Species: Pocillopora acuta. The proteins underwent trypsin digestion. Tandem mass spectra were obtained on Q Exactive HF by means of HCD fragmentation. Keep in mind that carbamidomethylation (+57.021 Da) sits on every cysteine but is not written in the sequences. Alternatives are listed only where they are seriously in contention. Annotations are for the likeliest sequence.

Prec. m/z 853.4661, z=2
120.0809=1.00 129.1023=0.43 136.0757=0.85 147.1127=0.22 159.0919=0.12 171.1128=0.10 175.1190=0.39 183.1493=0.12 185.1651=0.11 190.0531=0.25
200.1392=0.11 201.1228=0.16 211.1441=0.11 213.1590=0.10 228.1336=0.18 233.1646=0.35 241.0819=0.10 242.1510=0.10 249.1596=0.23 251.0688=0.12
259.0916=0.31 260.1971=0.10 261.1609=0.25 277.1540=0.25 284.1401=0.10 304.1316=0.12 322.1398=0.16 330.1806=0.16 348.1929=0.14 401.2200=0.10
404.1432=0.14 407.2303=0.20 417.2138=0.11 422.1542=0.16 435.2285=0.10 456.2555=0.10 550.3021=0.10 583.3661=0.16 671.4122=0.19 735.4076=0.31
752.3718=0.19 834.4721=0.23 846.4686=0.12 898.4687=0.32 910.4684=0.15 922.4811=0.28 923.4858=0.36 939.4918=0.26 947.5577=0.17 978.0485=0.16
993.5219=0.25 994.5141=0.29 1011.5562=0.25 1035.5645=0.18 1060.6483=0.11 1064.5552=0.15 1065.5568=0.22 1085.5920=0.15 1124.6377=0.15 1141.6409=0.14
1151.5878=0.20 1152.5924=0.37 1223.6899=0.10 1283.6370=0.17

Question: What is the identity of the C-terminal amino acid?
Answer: That is lysine (K).

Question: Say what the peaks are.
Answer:
  120.08 Imm-F
  129.10 y1-H2O
  136.08 Imm-Y
  147.11 y1
  233.16 a2
  260.20 y2
  261.16 b2
  304.13 int SAY-H2O
  322.14 int SAY
  330.18 b3-H2O
  348.19 b3
  401.22 b4-H2O
  407.23 y3
  671.41 y7-CH4SO
  735.41 y7
  834.47 y8-CH4SO
  898.47 y8
  947.56 y9-CH4SO
  1011.56 y9
  1060.65 y10-CH4SO
  1124.64 y10

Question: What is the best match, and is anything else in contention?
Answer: FLSAYLLYGSALM[Oxidation]LK (0.99)